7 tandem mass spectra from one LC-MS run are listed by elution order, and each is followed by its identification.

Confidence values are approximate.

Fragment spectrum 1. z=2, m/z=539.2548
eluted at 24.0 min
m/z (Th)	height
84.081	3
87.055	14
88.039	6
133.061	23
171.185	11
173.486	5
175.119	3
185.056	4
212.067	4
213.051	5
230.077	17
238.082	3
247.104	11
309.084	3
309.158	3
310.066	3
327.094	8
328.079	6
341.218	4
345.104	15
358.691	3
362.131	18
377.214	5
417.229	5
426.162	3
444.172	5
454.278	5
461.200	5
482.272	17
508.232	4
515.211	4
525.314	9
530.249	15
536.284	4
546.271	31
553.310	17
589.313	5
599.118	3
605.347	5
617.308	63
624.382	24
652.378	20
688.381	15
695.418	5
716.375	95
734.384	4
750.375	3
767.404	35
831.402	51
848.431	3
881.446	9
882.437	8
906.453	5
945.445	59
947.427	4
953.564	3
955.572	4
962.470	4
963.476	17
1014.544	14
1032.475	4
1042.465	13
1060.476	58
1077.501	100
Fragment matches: 133.061 y1 +N, 247.104 y2 +N, 362.131 y3 +D, 461.200 y4 +V, 417.229 b3 +RM(ox)I, 546.271 b4 +E, 617.308 b5 +A, 309.158 b5++, 716.375 b6 +V, 358.691 b6++, 831.402 b7 +D, 945.445 b8 +N, 230.077 y2-NH3, 345.104 y3-NH3, 444.172 y4-NH3, 515.211 y5-NH3, 482.272 b4-CH4SO, 553.310 b5-CH4SO, 652.378 b6-CH4SO, 767.404 b7-CH4SO, 881.446 b8-CH4SO, 589.313 a5, 688.381 a6, 530.249 parent-H2O++, 1077.501 parent, 87.055 imm N, 88.039 imm D
Call: RM(ox)IEAVDNN
Confidence: 99%
Next best: nothing close
Chemical formula: C42H72N14O17S
Precursor error: +2.8 ppm

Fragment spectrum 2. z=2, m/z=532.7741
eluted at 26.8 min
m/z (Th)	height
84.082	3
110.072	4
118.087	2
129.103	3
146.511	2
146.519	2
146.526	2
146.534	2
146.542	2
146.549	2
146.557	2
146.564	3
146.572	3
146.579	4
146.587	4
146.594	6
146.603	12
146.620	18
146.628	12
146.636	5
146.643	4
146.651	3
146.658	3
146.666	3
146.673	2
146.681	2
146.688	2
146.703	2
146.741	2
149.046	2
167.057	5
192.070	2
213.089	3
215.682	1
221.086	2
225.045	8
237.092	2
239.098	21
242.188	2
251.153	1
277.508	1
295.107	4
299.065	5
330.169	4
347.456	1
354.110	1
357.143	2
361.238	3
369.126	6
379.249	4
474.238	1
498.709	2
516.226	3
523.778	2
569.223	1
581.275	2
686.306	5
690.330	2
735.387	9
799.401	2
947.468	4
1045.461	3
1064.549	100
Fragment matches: 118.087 y1 +V, 330.169 y3 +PD, 686.306 y7, 242.188 b2 +KL, 379.249 b3 +H, 735.387 b7, 947.468 b9 +PD, 474.238 b9++, 361.238 b3-H2O, 523.778 parent-H2O++, 1064.549 parent, 84.082 imm K-NH3, 110.072 imm H
Call: KLHPDGSPDV
Confidence: 90%
Next best: nothing close
Chemical formula: C46H73N13O16
Precursor error: +3.6 ppm

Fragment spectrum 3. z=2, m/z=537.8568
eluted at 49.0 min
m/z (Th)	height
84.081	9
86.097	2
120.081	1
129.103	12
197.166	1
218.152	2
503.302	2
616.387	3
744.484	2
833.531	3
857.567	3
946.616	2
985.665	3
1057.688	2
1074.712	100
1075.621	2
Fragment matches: 218.152 y2 +KA, 833.531 y7, 946.616 y8 +L, 503.302 b4, 744.484 b6 +KI, 857.567 b7 +L, 985.665 b8 +K, 1074.712 parent, 84.081 imm K-NH3, 86.097 imm L/I, 120.081 imm F
Call: KLFNKILKA
Confidence: 90%
Next best: nothing close
Chemical formula: C52H91N13O11
Precursor error: +2.7 ppm

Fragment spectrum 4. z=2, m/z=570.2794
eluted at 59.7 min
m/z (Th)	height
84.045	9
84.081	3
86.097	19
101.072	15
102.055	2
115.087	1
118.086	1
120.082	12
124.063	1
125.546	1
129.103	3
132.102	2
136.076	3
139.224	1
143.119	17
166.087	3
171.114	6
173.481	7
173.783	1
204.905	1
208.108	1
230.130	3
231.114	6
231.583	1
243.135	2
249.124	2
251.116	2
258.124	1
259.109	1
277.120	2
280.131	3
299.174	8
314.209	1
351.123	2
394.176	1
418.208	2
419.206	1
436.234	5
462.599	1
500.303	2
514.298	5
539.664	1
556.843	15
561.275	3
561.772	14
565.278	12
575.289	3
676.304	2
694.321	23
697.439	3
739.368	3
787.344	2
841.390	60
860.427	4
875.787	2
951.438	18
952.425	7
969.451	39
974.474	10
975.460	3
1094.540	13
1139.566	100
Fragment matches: 166.087 y1 +F, 280.131 y2 +N, 436.234 y3 +R, 565.278 y4 +E, 694.321 y5 +E, 841.390 y6 +F, 969.451 y7 +Q, 171.114 b2 +GL, 299.174 b3 +Q, 575.289 b5 +FE, 860.427 b7 +ER, 974.474 b8 +N, 419.206 y3-NH3, 676.304 y5-H2O, 951.438 y7-H2O, 952.425 y7-NH3, 143.119 a2, 561.275 parent-H2O++, 561.772 parent-NH3++, 249.124 internal-FE-CO, 259.109 internal-FE-H2O, 277.120 internal-FE, 84.045 imm E-H2O, 86.097 imm L/I, 101.072 imm Q, 102.055 imm E, 120.082 imm F
Call: GLQFEERNF
Confidence: 99%
Next best: nothing close
Chemical formula: C51H74N14O16
Precursor error: +3.1 ppm

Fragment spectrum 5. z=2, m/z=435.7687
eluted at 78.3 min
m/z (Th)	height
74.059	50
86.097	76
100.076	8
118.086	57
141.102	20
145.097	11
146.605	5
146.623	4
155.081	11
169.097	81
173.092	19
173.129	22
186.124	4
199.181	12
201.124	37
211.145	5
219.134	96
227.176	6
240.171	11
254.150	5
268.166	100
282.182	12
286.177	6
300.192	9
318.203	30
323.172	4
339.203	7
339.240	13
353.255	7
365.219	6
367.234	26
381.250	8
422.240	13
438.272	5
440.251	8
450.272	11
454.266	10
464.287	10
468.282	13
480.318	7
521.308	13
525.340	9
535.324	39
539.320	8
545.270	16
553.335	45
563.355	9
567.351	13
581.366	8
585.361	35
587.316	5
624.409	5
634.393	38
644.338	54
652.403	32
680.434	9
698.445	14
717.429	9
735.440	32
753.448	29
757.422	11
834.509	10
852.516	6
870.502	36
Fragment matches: 118.086 y1 +V, 219.134 y2 +T, 318.203 y3 +V, 585.361 y6 +PAV, 698.445 y7 +L, 173.092 b2 +AT, 286.177 b3 +L, 454.266 b5 +PA, 553.335 b6 +V, 652.403 b7 +V, 753.448 b8 +T, 100.076 y1-H2O, 201.124 y2-H2O, 300.192 y3-H2O, 567.351 y6-H2O, 680.434 y7-H2O, 155.081 b2-H2O, 268.166 b3-H2O, 365.219 b4-H2O, 535.324 b6-H2O, 634.393 b7-H2O, 735.440 b8-H2O, 145.097 a2, 525.340 a6, 624.409 a7, 141.102 internal-PA-CO, 169.097 internal-PA, 211.145 internal-LP, 282.182 internal-LPA, 367.234 internal-PAVV, 381.250 internal-LPAV, 468.282 internal-PAVVT, 74.059 imm T, 86.097 imm L/I
Call: ATLPAVVTV
Confidence: 99%
Next best: nothing close
Chemical formula: C40H71N9O12
Precursor error: +0.7 ppm

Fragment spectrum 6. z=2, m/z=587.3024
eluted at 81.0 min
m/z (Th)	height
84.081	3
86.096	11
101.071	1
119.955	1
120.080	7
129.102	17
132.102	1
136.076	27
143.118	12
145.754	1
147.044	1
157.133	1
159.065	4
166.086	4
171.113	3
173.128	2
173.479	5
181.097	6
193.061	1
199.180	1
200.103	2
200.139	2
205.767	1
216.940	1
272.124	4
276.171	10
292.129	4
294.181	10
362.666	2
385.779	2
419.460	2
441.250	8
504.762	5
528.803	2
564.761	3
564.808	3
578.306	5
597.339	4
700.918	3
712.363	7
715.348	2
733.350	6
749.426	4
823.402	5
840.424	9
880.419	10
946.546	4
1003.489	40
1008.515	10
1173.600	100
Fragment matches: 166.086 y1 +F, 294.181 y2 +K, 441.250 y3 +F, 597.339 y5 +GV, 712.363 y6 +D, 840.424 y7 +Q, 1003.489 y8 +Y, 171.113 b2 +GL, 733.350 b7, 880.419 b8 +F, 1008.515 b9 +K, 504.762 b9++, 276.171 y2-H2O, 823.402 y7-NH3, 715.348 b7-H2O, 143.118 a2, 1173.600 parent, 272.124 internal-DGV, 292.129 internal-YQ, 84.081 imm K-NH3, 86.096 imm L/I, 101.071 imm Q, 120.080 imm F, 136.076 imm Y
Call: GLYQDGVFKF
Confidence: 99%
Next best: nothing close
Chemical formula: C57H80N12O15
Precursor error: +3.1 ppm

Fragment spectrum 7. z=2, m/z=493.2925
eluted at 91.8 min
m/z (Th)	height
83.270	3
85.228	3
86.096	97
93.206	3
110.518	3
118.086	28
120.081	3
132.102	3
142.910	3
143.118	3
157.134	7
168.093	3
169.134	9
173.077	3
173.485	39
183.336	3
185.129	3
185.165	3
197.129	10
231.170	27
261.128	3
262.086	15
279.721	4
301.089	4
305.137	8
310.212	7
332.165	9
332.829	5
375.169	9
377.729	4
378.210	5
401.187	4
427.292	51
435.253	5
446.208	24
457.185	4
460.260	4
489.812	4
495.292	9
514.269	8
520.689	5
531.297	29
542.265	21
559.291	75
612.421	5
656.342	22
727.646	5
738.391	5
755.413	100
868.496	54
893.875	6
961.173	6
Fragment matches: 118.086 y1 +V, 231.170 y2 +L, 427.292 y4 +PV, 185.129 b2 +AL, 332.165 b3 +M(ox), 446.208 b4 +N, 559.291 b5 +I, 656.342 b6 +P, 755.413 b7 +V, 868.496 b8 +L, 495.292 b5-CH4SO, 542.265 b5-NH3, 738.391 b7-NH3, 157.134 a2, 531.297 a5, 169.134 internal-PV-CO, 197.129 internal-PV, 261.128 internal-LM(ox), 262.086 internal-M(ox)N, 310.212 internal-IPV, 375.169 internal-LM(ox)N, 86.096 imm L/I
Call: ALM(ox)NIPVLV
Confidence: 99%
Next best: nothing close
Chemical formula: C45H80N10O12S
Precursor error: +2.7 ppm

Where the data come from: Taxon: Homo sapiens. The peptides were measured without protease digestion. Instrument = Orbitrap Fusion.